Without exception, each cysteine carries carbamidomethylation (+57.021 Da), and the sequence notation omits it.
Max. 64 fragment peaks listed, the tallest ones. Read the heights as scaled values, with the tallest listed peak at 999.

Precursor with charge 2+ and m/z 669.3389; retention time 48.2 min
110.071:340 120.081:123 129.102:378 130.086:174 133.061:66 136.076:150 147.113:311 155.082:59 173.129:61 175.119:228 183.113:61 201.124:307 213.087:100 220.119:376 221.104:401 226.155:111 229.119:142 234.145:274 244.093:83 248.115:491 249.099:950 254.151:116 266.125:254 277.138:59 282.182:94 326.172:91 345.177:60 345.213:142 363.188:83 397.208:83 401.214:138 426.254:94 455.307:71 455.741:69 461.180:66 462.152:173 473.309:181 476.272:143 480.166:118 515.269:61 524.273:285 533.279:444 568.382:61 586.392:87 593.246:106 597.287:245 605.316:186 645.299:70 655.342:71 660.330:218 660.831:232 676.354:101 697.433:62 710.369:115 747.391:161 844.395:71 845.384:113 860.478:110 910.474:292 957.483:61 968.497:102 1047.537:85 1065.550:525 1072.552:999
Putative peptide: QHPDIAAEIESK
Confidence in the match: 99%
Modified residues: none
Molecular formula: C57H92N16O21
Mass error: +0.7 ppm
Matched intensity: 56%
Bond coverage: 9 of 11
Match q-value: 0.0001
Protein: Protein RecA (recA, A0A857DHV0)
Location: 312-323
Species: Dehalobacter restrictus
Precursor neutral mass: 1336.663 Da
Residues the ladder does not order: Q1-H2, P3-D4
Ions assigned: 110.071 imm H; 129.102 y1-H2O+; 130.086 y1-NH3+; 147.113 y1+; 201.124 internal DI-CO; 213.087 internal PD; 229.119 internal DI; 234.145 y2+; 248.115 b2-H2O+; 249.099 b2-NH3+; 266.125 b2+; 326.172 internal PDI; 345.177 y3-H2O+; 363.188 y3+; 397.208 internal PDIA; 461.180 b4-NH3+; 476.272 y4+; 597.287 internal PDIAAE; 605.316 y5+; 645.299 b6-NH3+; 660.330 precursor-H2O++; 660.831 precursor-NH3++; 676.354 y6+; 747.391 y7+; 844.395 b8-H2O+; 845.384 b8-NH3+; 860.478 y8+; 957.483 b9-H2O+; 1072.552 y10+

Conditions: The biological material was derived from Dehalobacter restrictus. The enzyme used for digestion was trypsin. For these measurements the instrument was Orbitrap Exploris 480 and fragmentation was done by HCD.